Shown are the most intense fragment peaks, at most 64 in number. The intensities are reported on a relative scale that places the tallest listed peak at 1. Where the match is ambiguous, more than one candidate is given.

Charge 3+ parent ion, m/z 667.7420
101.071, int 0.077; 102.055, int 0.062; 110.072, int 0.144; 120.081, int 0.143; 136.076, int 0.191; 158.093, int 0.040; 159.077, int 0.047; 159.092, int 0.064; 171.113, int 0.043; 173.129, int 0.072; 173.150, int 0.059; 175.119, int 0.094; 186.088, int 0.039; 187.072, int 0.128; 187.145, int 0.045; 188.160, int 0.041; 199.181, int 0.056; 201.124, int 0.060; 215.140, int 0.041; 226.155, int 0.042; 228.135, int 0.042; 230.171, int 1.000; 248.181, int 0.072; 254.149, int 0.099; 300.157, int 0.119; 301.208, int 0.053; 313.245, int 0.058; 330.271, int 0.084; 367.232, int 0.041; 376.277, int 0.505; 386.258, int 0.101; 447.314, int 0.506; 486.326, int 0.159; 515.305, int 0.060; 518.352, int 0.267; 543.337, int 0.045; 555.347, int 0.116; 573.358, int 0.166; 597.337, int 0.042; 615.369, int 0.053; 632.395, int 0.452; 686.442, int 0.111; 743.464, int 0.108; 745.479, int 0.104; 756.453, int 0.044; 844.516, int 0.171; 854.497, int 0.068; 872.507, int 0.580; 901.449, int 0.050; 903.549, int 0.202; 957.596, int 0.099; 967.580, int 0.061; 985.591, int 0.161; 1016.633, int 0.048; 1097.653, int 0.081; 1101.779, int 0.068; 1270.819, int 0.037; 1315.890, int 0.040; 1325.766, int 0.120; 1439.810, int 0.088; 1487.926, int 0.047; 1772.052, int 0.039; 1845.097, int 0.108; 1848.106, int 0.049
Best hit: K[+229.1629]QSLGELIGTLNAAK[+229.1629]
Posterior probability: 98%
Mods: a TMT 6/10/11-plex tag on K1 and a TMT 6/10/11-plex tag on K15
Precursor mass error: +0.3 ppm
Intensity explained: 73%
Bond coverage: 12 of 14
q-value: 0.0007
Protein match: Triosephosphate isomerase (TPI1, P60174)
Location: 19-33
Precursor neutral mass: 2000.204 Da
Fragment ions: {"376.277": "y1", "447.314": "y2", "518.352": "y3", "632.395": "y4", "745.479": "y5", "903.549": "y7", "1016.633": "y8", "486.326": "b2", "573.358": "b3", "686.442": "b4", "743.464": "b5", "872.507": "b6", "985.591": "b7", "615.369": "y4-NH3", "555.347": "b3-H2O", "854.497": "b6-H2O", "967.580": "b7-H2O", "330.271": "a1", "844.516": "a6", "957.596": "a7", "158.093": "internal NA-CO", "159.077": "internal GT", "171.113": "internal LG", "173.129": "internal SL-CO", "186.088": "internal NA", "187.072": "internal GE", "187.145": "internal TL-CO", "201.124": "internal SL", "215.140": "internal TL", "228.135": "internal LN", "300.157": "internal LGE", "101.071": "immonium Q", "102.055": "immonium E", "230.171": "intact tag"}

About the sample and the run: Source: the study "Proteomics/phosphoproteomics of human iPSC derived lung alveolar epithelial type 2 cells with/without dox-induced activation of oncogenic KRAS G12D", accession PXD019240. organism=Homo sapiens. Recorded for this sample: strain: iPSC line with NKX2-1 GFP and SFTPC tdTomato reporters; material: iPSC-derived alveolar epithelial type 2 cells; genotype: doxycycline-inducible KRAS G12D in AAVS1; extract: whole proteome; tmt mix: doxycycline vs vehicle. Protein digestion was performed with trypsin. Recorded on Q Exactive HF-X. These are deconvoluted peaks, so an ion of higher charge, the precursor included, can appear at its 1+ m/z.